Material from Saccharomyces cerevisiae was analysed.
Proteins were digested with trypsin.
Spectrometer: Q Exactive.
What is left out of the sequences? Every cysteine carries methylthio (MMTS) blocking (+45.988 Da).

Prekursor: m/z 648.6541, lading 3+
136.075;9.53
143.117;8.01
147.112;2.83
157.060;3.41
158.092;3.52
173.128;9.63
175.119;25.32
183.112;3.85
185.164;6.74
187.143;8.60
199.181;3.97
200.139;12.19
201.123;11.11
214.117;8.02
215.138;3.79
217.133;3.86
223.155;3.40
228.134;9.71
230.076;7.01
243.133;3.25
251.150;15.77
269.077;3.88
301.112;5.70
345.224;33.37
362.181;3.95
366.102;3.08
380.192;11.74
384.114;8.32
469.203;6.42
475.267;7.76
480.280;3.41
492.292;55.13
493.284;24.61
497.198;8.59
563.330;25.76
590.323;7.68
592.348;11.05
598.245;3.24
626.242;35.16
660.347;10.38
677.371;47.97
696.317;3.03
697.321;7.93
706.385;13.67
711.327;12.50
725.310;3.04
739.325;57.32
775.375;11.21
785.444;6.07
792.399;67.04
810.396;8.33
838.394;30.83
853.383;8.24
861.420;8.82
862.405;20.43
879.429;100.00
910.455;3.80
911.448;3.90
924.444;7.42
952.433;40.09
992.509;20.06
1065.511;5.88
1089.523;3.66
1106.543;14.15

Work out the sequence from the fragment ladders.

From precursor m/z 648.6541 and charge 3+, the neutral mass comes to 1942.940 Da.

y ladder as read from the C-terminus, with water plus a proton (19.018) as the base:
y1 175.119: +156.101 = R
y3 345.224: +170.105 = possibly A + V, or G + L/I (order not shown)
y4 492.292: +147.068 = F
y5 563.330: +71.038 = A
y6 677.371: +114.041 = N
y7 792.399: +115.028 = D
y8 879.429: +87.030 = S
y9 992.509: +113.080 = L/I
y10 1106.543: +114.034 = N
Subtracting the last y ion from MH+: 837.40 = a gap, left open

Series: b; read from: N-terminus; start: a proton (1.007):
b(n) 384.114: +383.107 = a gap, left open
b(n) 497.198: +113.084 = L/I
b(n) 626.242: +129.044 = E
b(n) 739.325: +113.083 = L/I
b(n) 838.394: +99.069 = V
b(n) 952.433: +114.039 = N
b(n) 1065.511: +113.078 = L/I

So far the sequence reads [383.107]LELVNLSDNAF[170.105]R, with masses in place of the unread parts. Leu and Ile weigh the same, so both are written L.

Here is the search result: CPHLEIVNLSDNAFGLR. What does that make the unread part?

383.107 = C(mmts)PH (calculated 383.109)
170.105 = GL (calculated 170.106)
Its calculated mass is 1942.939 Da, and the precursor gives 1942.940.

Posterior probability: 0.99
Ion assignments: [(158.09, "y1-17"), (173.13, "internal-LS-28"), (175.12, "y1"), (183.11, "internal-LS-18"), (200.14, "internal-NL-28"), (201.12, "internal-LS"), (214.12, "internal-VN"), (215.14, "internal-LE-28"), (223.16, "internal-HL-28"), (228.13, "internal-NL"), (230.08, "internal-DN"), (243.13, "internal-LE"), (251.15, "internal-HL"), (301.11, "internal-DNA"), (345.22, "y3"), (362.18, "internal-HLE-18"), (366.10, "b3-18"), (380.19, "internal-HLE"), (384.11, "b3"), (469.20, "a4"), (475.27, "y4-17"), (492.29, "y4"), (497.20, "b4"), (563.33, "y5"), (598.25, "a5"), (626.24, "b5"), (660.35, "y6-17"), (677.37, "y6"), (711.33, "a6"), (739.33, "b6"), (775.38, "y7-17"), (792.40, "y7"), (810.40, "a7"), (838.39, "b7"), (861.42, "y8-18"), (862.41, "y8-17"), (879.43, "y8"), (924.44, "a8"), (952.43, "b8"), (992.51, "y9"), (1065.51, "b9"), (1089.52, "y10-17"), (1106.54, "y10")]